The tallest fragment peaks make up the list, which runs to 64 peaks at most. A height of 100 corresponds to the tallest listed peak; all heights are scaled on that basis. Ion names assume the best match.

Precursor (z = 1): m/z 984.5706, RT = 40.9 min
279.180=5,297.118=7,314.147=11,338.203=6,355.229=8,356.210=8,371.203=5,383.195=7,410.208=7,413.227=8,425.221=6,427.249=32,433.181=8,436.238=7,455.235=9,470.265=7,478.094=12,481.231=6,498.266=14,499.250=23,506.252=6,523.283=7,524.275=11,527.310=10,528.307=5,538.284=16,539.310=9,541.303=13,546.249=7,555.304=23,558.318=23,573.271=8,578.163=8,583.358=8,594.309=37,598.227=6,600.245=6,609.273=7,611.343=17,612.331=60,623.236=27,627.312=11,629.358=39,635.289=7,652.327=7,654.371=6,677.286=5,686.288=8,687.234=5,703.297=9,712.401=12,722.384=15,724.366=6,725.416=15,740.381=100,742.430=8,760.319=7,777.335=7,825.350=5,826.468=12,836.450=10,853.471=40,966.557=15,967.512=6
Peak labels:
m/z 558.32: y5
m/z 629.36: y6
m/z 742.43: y7
m/z 356.21: b3
m/z 427.25: b4
m/z 555.30: b5
m/z 612.33: b6
m/z 740.38: b7
m/z 853.47: b8
m/z 355.23: y3-H2O
m/z 413.23: y4-NH3
m/z 541.30: y5-NH3
m/z 725.42: y7-NH3
m/z 538.28: b5-NH3
m/z 594.31: b6-H2O
m/z 722.38: b7-H2O
m/z 836.45: b8-NH3
m/z 527.31: a5
m/z 966.56: parent-H2O
m/z 967.51: parent-NH3
m/z 314.15: QGQ internal
m/z 528.31: a5 isotope
Best hit: LEIAQGQIL
P(correct): 0.90
Lower-ranked matches: ILEAAGGQII (0.10)
Modified residues: none; Formula: C44H77N11O14; Precursor error: -1.9 ppm; Bonds covered: 7 of 8; Residues the ladder does not order: L1-E2

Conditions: Sample origin: Homo sapiens. Experimental condition: material: pleural effusion cells; clinical group: epithelioid malignant pleural mesothelioma; extract: HLA class I peptides (W6/32 immunoprecipitation). The peptides went into the measurement without being digested by a protease. Spectrometer: Bruker Daltonics timsTOF series.